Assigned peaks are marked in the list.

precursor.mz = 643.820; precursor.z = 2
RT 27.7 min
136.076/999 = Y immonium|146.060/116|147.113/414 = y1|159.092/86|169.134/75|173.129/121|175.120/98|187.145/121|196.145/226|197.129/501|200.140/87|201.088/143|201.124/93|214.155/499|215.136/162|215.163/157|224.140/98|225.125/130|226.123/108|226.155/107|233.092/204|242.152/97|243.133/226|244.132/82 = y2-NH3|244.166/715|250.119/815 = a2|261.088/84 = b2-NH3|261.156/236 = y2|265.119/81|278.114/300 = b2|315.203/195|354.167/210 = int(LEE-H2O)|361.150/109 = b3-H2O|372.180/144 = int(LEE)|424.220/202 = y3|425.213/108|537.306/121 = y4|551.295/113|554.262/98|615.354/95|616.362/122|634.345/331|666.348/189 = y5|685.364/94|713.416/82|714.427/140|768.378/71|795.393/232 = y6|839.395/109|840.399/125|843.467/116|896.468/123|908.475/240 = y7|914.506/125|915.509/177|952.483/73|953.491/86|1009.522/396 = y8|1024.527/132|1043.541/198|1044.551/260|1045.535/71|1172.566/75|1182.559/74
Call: NYTLEELYNK
Estimated confidence: 0.99
Modifications: none
Elemental formula: C58H87N13O20
Share of listed intensity explained: 39%
Measured neutral mass: 1285.625 Da
Residues whose order the peaks leave open: N1-Y2

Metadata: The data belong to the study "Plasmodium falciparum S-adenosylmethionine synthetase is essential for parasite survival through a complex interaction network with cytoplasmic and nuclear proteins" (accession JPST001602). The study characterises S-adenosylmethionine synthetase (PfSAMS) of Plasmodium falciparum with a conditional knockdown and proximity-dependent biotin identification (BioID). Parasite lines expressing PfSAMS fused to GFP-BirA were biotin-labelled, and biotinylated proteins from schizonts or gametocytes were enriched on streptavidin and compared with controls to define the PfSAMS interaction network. Sample conditions: organism: Plasmodium falciparum; strain: NF54; extract: streptavidin pull-down of biotinylated proteins; method: nanoLC-MS/MS Orbitrap Exploris 480 DDA positive mode. The sample was digested using trypsin. Which fragmentation method? HCD.